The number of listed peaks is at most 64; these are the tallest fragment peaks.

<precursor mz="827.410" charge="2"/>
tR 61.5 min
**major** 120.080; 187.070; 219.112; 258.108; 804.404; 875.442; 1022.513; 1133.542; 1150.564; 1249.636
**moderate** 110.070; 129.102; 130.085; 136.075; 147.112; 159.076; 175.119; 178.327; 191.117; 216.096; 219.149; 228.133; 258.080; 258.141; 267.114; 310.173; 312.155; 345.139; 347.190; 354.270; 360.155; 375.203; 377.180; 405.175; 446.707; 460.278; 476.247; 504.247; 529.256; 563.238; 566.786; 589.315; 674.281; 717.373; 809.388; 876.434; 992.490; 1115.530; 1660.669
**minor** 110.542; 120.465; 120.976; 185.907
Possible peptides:
* GEAFVQFASQEIAEK	possible, 50%
* GEAFVQFASQELAEK	possible, 50%
Assignments for the first candidate: y1 at 147.11 | y3 at 347.19 | y4 at 460.28 | y5 at 589.32 | y6 at 717.37 | y7 at 804.40 | y8 at 875.44 | y9 at 1022.51 | y10 at 1150.56 | y11 at 1249.64 | b2 at 187.07 | b3 at 258.11 | b4 at 405.18 | b5 at 504.25 | y1-H2O at 129.10 | y1-NH3 at 130.09 | y2-H2O at 258.14 | y10-NH3 at 1133.54 | y10-H2O(2+) at 566.79 | a2 at 159.08 | a4 at 377.18 | a5 at 476.25 | AF-CO internal at 191.12 | SQ internal at 216.10 | AF internal at 219.11 | VQ internal at 228.13 | SQE internal at 345.14 | FVQ internal at 375.20 | imm F at 120.08

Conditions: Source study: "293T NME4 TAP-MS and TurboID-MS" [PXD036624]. Sample source (organism): Homo sapiens. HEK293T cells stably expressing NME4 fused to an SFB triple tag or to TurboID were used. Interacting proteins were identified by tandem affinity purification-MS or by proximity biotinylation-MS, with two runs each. Conditions of this sample: strain: HEK293T; material: cells; treatment: bait: NME4. The protease used was trypsin. Instrument and fragmentation method: Q Exactive HF, HCD.